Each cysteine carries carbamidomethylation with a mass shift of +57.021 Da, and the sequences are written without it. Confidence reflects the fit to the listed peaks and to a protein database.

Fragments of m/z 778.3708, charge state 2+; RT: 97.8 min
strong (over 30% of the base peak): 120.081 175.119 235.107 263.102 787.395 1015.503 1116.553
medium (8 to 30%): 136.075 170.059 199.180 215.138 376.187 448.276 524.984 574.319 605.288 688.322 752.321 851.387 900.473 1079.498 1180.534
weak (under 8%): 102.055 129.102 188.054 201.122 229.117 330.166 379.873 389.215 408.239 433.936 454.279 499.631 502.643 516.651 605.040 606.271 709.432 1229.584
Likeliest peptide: DFLTDLVM[Oxidation]SEVDR
Match probability: 99%
Other candidates: -
PTMs: oxidation on M8
Molecular formula: C66H106N16O25S
Calculated mass: 1554.7236 Da
Error: +2.2 ppm
Taxon: Homo sapiens
Observed mass: 1554.727 Da
Identified fragments: 175.119 (y1+) | 389.215 (y3+) | 605.288 (y5+) | 752.321 (y6+) | 851.387 (y7+) | 1079.498 (y9+) | 1180.534 (y10+) | 263.102 (b2+) | 376.187 (b3+) | 688.322 (y6-CH4SO+) | 787.395 (y7-CH4SO+) | 900.473 (y8-CH4SO+) | 1015.503 (y9-CH4SO+) | 1116.553 (y10-CH4SO+) | 235.107 (a2+) | 201.122 (internal DL-CO) | 215.138 (internal LT) | 229.117 (internal DL) | 330.166 (internal LTD) | 102.055 (immonium E) | 120.081 (immonium F)

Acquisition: The sample is from Homo sapiens. Conditions of this sample: strain: SW480; material: cells; health: colon carcinoma; treatment: KP1339; extract: cytoplasmic fraction; method: Q Exactive shotgun proteomics. Enzymatic digestion was performed using trypsin. MS2 fragmentation method: HCD.